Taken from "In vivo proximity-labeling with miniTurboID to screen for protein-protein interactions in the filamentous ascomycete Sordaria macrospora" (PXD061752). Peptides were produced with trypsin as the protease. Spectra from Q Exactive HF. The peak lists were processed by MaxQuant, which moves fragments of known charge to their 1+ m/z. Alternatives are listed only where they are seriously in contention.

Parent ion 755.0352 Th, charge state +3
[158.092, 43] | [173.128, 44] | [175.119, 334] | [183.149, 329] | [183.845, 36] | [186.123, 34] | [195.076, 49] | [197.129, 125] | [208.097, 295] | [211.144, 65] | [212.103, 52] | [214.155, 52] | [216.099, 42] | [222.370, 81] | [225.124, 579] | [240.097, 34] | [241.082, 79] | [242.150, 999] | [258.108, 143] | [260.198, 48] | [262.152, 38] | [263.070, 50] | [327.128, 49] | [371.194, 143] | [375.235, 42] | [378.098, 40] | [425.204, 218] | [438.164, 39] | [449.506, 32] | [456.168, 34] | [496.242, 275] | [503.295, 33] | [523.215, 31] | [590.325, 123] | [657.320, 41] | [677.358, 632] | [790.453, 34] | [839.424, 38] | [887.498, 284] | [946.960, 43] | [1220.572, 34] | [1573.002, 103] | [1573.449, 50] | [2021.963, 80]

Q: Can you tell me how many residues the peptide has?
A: 19 amino acid residues.

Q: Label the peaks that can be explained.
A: b2 = 242.15, y6 = 677.36, b2-17 = 225.12, y1 = 175.12, PI-28 internal = 183.15, y8 = 887.50, b3 = 371.19, QE internal = 258.11, y5 = 590.33, y17 = 2021.96, PI internal = 211.14, NP internal = 212.10, a2 = 214.16, y1-17 = 158.09, y16^2+ = 946.96, y3 = 375.24, NT internal = 216.10, y14^2+ = 839.42, y2 = 262.15, QE-18 internal = 240.10, y4 = 503.30

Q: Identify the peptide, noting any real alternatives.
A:
#1 LQENTEEFDRNPISSQLSR | high, 99%